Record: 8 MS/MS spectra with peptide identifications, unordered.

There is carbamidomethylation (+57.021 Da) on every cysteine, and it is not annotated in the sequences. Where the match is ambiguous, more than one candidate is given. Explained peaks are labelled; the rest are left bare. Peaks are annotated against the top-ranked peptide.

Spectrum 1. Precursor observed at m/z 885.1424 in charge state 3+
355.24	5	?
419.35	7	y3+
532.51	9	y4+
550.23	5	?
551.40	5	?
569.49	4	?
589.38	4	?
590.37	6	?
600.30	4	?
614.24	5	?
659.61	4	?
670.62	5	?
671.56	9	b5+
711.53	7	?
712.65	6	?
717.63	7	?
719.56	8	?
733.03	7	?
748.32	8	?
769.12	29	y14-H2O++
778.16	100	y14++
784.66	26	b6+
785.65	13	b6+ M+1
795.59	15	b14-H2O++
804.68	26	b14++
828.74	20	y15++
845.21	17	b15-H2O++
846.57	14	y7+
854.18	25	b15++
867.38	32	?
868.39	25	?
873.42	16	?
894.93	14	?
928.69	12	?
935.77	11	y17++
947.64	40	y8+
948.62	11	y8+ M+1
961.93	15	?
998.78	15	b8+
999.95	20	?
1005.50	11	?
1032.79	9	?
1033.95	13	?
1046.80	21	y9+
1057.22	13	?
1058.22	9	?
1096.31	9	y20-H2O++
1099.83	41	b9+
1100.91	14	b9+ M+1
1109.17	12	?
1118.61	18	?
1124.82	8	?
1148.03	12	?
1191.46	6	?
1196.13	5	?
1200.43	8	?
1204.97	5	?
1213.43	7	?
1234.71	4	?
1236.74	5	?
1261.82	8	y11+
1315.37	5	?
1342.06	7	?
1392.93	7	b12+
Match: R[Label:13C(6)15N(4)]YDIIIVDTPPVNTVTDAQLYAR[Label:13C(6)15N(4)]
Certainty: near certain
Matched intensity: 56%
Cleavages seen: 10 of 22
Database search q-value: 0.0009
Taxon: Staphylococcus aureus

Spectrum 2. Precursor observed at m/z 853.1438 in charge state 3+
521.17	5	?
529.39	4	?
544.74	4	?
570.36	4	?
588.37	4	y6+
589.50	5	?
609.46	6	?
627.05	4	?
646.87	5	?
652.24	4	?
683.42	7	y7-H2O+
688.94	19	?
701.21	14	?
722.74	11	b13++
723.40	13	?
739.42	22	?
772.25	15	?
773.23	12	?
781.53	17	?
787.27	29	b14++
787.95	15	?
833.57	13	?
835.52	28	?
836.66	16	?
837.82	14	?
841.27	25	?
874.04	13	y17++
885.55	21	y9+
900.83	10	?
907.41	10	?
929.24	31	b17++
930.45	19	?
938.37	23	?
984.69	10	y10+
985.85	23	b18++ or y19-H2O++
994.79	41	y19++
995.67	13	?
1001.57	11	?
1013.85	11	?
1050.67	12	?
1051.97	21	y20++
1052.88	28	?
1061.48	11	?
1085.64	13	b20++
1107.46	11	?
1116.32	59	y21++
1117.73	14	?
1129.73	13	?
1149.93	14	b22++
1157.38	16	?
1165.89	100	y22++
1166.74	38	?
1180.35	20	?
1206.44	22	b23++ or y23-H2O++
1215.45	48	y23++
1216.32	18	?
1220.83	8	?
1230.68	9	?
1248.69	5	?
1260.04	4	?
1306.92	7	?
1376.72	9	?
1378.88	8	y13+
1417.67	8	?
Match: KVVQDQIALAINEEVLALEAAGIK plus a sodium ion in place of a proton (+21.982 Da), site not determined
Certainty: very likely
Taxon: Staphylococcus aureus

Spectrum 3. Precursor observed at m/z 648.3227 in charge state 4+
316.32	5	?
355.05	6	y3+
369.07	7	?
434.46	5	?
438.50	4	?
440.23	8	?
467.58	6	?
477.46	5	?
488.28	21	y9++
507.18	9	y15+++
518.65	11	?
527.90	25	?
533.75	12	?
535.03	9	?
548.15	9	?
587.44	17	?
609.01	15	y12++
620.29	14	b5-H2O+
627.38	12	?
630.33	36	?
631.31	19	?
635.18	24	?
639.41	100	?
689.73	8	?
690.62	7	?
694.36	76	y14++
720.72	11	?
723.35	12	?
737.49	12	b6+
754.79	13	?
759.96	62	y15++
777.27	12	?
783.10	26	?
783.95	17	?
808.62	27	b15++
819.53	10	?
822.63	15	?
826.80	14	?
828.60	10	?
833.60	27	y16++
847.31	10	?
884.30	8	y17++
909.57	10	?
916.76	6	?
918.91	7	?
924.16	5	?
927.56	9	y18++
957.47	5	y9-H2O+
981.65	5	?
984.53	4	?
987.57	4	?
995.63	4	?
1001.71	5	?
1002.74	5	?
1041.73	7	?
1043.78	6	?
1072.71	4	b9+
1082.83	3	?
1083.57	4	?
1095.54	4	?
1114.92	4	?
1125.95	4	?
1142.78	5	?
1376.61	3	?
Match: DR[Label:13C(6)15N(4)]EQVVSTFMGNGLAIPHGTDEAK[Label:13C(6)15N(2)]
Certainty: very likely
Matched intensity: 34%
Cleavages seen: 8 of 23
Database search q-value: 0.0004
Taxon: Staphylococcus aureus

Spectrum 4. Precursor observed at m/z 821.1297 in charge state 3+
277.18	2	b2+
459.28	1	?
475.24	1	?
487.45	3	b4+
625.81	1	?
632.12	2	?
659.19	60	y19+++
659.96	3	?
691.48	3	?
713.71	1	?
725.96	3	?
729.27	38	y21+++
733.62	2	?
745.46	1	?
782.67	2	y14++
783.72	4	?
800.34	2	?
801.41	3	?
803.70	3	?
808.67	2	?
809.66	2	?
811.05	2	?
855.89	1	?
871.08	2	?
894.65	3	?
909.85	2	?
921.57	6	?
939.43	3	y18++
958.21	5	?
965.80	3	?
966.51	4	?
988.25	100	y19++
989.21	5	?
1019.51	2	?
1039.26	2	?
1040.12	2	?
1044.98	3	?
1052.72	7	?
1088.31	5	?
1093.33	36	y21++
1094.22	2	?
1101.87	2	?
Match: LYPIPGGSIMGIPTDIK[Label:13C(6)15N(2)]PFVTTK[Label:13C(6)15N(2)]
Certainty: very likely
Matched intensity: 71%
Cleavages seen: 4 of 22
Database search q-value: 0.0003
Taxon: Staphylococcus aureus

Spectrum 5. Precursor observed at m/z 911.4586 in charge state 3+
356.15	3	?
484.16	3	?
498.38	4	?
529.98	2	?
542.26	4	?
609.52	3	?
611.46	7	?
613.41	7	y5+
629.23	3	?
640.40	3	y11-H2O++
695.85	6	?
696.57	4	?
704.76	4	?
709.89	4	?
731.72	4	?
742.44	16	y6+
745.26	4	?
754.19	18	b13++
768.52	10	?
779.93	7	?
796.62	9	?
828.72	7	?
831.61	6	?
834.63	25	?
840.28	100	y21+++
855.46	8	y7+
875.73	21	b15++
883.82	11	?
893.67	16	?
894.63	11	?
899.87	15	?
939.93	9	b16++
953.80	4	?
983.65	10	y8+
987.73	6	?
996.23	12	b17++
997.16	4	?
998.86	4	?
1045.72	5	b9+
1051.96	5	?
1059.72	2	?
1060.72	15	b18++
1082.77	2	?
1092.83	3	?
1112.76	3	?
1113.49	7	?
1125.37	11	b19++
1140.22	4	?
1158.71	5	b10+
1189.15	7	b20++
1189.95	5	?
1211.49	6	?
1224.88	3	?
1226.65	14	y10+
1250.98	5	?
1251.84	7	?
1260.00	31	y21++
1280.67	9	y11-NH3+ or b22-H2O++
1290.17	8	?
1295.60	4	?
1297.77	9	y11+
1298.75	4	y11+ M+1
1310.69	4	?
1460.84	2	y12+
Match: LTPPR[Label:13C(6)15N(4)]QENVLNYANEQLEEQNSK[Label:13C(6)15N(2)]
Certainty: near certain
Matched intensity: 55%
Cleavages seen: 12 of 22
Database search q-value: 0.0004
Taxon: Staphylococcus aureus

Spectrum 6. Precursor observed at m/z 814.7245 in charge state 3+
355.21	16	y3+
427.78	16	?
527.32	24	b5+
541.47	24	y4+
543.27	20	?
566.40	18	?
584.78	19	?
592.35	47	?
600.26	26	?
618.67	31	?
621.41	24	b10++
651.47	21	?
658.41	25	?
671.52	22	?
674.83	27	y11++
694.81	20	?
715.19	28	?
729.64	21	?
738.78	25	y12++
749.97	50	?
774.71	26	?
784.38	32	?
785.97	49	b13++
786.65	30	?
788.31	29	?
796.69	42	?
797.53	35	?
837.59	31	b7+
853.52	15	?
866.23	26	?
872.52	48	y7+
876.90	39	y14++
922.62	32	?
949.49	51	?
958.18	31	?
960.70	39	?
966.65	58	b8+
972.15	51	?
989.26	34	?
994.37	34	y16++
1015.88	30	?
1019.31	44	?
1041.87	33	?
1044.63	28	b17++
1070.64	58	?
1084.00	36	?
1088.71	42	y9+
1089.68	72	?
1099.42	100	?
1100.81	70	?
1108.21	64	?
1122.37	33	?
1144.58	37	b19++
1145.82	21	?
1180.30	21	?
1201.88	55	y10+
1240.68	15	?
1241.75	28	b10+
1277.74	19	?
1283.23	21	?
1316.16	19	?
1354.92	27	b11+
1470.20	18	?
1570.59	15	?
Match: IIDNAYFEQFLDTSDEWISK[Label:13C(6)15N(2)]
Certainty: near certain
Matched intensity: 29%
Cleavages seen: 12 of 19
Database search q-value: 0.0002
Taxon: Staphylococcus aureus

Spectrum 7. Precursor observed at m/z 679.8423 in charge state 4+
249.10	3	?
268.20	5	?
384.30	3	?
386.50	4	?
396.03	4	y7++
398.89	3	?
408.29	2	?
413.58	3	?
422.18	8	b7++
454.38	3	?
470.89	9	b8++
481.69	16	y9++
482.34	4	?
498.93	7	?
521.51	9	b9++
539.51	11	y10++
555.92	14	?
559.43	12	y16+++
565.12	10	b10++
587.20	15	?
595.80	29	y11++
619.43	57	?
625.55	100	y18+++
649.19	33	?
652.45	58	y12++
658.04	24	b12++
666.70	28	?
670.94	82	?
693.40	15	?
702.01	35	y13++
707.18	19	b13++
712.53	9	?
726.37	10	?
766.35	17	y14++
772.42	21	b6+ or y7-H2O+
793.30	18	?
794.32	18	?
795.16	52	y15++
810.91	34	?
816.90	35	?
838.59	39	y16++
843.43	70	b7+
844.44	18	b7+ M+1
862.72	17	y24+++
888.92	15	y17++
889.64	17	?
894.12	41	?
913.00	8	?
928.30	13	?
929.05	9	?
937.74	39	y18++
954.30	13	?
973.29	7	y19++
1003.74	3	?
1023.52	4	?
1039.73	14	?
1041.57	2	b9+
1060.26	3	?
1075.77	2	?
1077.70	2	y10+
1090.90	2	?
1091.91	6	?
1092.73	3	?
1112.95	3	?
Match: MFNHLEAPTSGEVIIDGDHIGQLSK[Label:13C(6)15N(2)]
Certainty: near certain
Matched intensity: 54%
Cleavages seen: 13 of 24
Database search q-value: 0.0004
Taxon: Staphylococcus aureus

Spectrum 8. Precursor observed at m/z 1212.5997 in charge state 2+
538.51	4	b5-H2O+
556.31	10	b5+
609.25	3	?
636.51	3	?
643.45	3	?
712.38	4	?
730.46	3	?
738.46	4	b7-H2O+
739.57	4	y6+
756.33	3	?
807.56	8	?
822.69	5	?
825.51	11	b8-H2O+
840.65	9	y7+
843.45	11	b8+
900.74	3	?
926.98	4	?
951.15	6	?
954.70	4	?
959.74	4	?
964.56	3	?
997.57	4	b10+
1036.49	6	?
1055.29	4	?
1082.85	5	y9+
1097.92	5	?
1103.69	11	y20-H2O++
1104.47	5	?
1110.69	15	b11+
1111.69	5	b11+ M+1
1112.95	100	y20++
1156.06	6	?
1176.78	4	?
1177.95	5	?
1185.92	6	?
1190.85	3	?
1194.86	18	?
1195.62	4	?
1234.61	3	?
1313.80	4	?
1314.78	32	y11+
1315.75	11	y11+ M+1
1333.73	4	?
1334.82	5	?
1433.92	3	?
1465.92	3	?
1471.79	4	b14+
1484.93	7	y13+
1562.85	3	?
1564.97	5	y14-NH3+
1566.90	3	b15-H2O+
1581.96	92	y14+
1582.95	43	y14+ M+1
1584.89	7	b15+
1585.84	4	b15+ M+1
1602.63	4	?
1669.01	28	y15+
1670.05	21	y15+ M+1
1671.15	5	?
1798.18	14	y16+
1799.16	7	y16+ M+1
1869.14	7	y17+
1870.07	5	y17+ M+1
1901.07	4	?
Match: LSPEEAESPGITMEITEELVNK[Label:13C(6)15N(2)]
Certainty: near certain
Matched intensity: 75%
Cleavages seen: 12 of 21
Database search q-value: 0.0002
Taxon: Staphylococcus aureus

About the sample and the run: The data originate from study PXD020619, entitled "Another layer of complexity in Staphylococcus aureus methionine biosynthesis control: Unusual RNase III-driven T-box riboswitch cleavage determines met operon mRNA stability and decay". Material from Staphylococcus aureus subsp. aureus str. Newman was analysed. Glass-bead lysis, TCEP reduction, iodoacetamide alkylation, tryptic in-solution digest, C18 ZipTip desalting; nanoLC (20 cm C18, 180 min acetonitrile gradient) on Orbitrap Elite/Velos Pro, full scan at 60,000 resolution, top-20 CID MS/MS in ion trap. Proteolysis: trypsin. Fragment masses are of low resolution, good to about 0.5 m/z.